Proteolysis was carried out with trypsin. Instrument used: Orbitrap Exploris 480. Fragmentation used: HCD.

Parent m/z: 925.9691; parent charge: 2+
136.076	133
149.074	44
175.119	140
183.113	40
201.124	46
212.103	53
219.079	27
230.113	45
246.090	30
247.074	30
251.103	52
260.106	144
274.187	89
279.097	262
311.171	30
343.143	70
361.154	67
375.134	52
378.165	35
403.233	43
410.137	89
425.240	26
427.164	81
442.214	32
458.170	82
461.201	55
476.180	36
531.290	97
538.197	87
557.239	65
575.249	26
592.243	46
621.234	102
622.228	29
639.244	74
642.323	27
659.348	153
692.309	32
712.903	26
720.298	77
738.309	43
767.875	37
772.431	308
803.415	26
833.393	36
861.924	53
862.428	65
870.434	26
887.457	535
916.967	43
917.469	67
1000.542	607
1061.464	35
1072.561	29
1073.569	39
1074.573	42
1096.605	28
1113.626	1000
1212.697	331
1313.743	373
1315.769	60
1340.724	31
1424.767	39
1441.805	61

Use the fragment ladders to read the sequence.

At charge 2+, a precursor m/z of 925.9691 gives a neutral mass of 1849.924 Da.

y series (read from the C-terminus; start 19.018, water plus a proton):
y1 175.119: +156.101 = R
y2 274.187: +99.068 = V
y3 403.233: +129.046 = E
y4 531.290: +128.057 = Q
y5 659.348: +128.058 = Q
y6 772.431: +113.083 = L/I
y7 887.457: +115.026 = D
y8 1000.542: +113.085 = L/I
y9 1113.626: +113.084 = L/I
y10 1212.697: +99.071 = V
y11 1313.743: +101.046 = T
y12 1441.805: +128.062 = Q
From the final y ion to the whole peptide (MH+): 409.13 = a gap that this step does not resolve

b ions read from the N-terminal end; the starting point is a proton (1.007):
b2 279.097: +278.090 = a gap, perhaps D + Y, or F + M, or M + M(+15.99)
b3 410.137: +131.040 = M
b4 538.197: +128.060 = Q
b5 639.244: +101.047 = T
b6 738.309: +99.065 = V

Together the steps give <gap 278.090>MQTVLLDLQQEVR, with each open stretch written as its mass. Mass does not tell L from I, so L stands for either.

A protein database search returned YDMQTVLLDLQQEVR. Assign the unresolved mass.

Gap 278.090 -> YD (278.090)
Peptide mass: 1849.924 Da (calculated).

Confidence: 99%
Annotated peaks: 136.076: imm. Y, 175.119: y1, 183.113: internal-TV-H2O, 201.124: internal-TV, 212.103: internal-QT-H2O, 219.079: internal-DM-CO, 230.113: internal-QT, 247.074: internal-DM, 251.103: a2, 260.106: internal-MQ, 274.187: y2, 279.097: b2, 343.143: internal-MQT-H2O, 361.154: internal-MQT, 375.134: internal-DMQ, 403.233: y3, 410.137: b3, 476.180: internal-DMQT, 531.290: y4, 538.197: b4, 621.234: b5-H2O, 639.244: b5, 642.323: y5-NH3, 659.348: y5, 720.298: b6-H2O, 738.309: b6, 772.431: y6, 833.393: b7-H2O, 870.434: y7-NH3, 887.457: y7, 916.967: p-H2O(2+), 917.469: p-H2O(2+) iso1, 1000.542: y8, 1096.605: y9-NH3, 1113.626: y9, 1212.697: y10, 1313.743: y11, 1424.767: y12-NH3, 1441.805: y12